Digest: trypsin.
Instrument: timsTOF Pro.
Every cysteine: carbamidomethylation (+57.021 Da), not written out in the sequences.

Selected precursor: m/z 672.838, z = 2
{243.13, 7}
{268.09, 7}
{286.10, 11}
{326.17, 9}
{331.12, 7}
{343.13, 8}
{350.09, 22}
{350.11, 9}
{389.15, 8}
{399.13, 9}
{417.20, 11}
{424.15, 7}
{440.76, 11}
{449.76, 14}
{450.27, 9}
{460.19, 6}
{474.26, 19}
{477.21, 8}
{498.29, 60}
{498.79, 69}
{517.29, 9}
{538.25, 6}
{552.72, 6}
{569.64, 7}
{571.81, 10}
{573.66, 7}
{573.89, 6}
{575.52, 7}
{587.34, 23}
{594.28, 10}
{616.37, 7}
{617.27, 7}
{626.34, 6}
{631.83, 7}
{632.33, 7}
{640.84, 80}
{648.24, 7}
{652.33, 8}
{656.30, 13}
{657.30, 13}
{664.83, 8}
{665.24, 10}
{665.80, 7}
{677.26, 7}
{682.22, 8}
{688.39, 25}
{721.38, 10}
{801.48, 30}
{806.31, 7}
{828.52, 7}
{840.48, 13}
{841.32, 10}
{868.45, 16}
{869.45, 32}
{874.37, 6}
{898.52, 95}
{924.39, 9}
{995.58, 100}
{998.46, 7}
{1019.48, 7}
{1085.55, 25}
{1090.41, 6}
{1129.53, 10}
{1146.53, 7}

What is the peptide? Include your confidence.
SDM(+15.99)PPLTLEGIR [high]

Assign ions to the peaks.
b3	350.11
y8-H2O^2	440.76
y8^2	449.76
y4	474.26
y9^2	498.29
y9^2 M+1	498.79
y10^2	571.81
y5	587.34
parent-CH4SO^2	640.84
y6	688.39
y7	801.48
y8	898.52
y9	995.58

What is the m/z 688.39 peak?
The peak at m/z 688.39 is y6: the last 6 residues (TLEGIR), charge 1+.

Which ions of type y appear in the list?
y4, y5, y6, y7, y8, y9 and y10.

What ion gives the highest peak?
The identity of the m/z 995.58 peak is y9: the last 9 residues (PPLTLEGIR), charge 1+.

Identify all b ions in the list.
b3.